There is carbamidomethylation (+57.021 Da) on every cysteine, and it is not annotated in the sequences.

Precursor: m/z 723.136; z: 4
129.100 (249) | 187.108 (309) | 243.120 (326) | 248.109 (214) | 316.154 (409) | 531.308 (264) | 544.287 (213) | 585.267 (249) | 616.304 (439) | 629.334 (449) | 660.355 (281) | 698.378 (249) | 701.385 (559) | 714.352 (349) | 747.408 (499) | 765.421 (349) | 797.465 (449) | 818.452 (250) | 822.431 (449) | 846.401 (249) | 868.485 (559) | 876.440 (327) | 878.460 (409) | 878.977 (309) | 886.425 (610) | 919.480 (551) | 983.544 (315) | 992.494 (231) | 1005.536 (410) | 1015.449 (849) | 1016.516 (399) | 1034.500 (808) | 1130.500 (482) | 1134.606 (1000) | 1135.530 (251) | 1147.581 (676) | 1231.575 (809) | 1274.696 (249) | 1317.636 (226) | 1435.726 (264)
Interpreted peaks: y6+ = 747.408 | y7+ +A = 818.452 | y8+ +T = 919.480 | y9+ +D = 1034.500 | y10+ +L = 1147.581 | y16++ = 878.460 | b6+ = 698.378 | b7+ +V = 797.465 | b8+ +A = 868.485 | b9+ +H = 1005.536 | b10+ +E = 1134.606 | b13++ +PAV = 701.385 | b14++ +Q = 765.421 | b15++ +N = 822.431 | y9-H2O+ = 1016.516
Putative IDs:
1. RLEGELVAHEPAVQNVLDTAESLRDK [secure, 99%]
Modifications: none
Molecular formula: C123H205N37O43
Matched intensity: 46%
Source protein: Spectrin alpha chain, erythrocytic 1 (Spta1, P08032)
Residues: 1755-1780
Species: Mus musculus
Observed mass: 2888.515 Da

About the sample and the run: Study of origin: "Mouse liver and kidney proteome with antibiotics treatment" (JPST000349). Sample organism: Mus musculus. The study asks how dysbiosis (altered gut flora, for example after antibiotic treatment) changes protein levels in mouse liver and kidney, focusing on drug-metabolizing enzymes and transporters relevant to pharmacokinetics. The protease here was trypsin. Instrument | TripleTOF 5600.